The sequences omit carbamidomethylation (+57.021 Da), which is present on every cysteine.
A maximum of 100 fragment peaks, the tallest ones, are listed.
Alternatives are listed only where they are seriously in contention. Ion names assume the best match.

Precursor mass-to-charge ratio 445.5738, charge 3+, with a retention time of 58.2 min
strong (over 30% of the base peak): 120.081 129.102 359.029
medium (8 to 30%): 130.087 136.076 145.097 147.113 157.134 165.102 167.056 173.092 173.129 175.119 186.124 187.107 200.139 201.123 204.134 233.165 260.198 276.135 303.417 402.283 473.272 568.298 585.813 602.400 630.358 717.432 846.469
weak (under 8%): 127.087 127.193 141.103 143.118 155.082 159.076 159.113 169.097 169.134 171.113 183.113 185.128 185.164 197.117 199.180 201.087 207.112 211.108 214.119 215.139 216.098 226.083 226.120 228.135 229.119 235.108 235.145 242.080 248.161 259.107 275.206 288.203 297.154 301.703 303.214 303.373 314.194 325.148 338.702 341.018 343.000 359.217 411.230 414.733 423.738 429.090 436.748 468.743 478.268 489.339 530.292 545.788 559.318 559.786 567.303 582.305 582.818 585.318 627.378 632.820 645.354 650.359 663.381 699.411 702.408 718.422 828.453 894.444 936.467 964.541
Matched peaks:
mz,ion
175.12,y1
303.21,y2
402.28,y3
602.40,y5
301.70,y5++
717.43,y6
359.22,y6++
846.47,y7
423.74,y7++
473.27,y8++
530.29,y9++
276.14,b2
699.41,y6-H2O
828.45,y7-H2O
414.73,y7-H2O++
585.32,y10-H2O++
585.81,y10-NH3++
259.11,b2-NH3
120.08,immonium F
Proposed peptide: FQNVEDSIVKR, probability 99%
PTMs: none | Chemical formula: C58H95N17O19 | Theoretical neutral mass: 1333.6990 Da | Intensity explained: 28% | Bond coverage: 8 of 10 | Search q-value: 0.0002 | Protein match: Heat shock factor-binding protein 1 (HSBP1, A0A2B4S700) | Position in protein: 25-35 | Organism: Stylophora pistillata | Observed mass: 1333.700 Da | Order not fixed by the main ion series: F1-Q2, S7-I8

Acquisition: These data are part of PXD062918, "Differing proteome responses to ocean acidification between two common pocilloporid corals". Sample from Stylophora pistillata. Experimental condition: material: whole body tissue; treatment: seawater pCO2 ~480 ppm (control); time: 62 days; medium: seawater at 28 C; method: Q Exactive HF, label-free. Protein cleavage by trypsin. Fragmentation was done with HCD.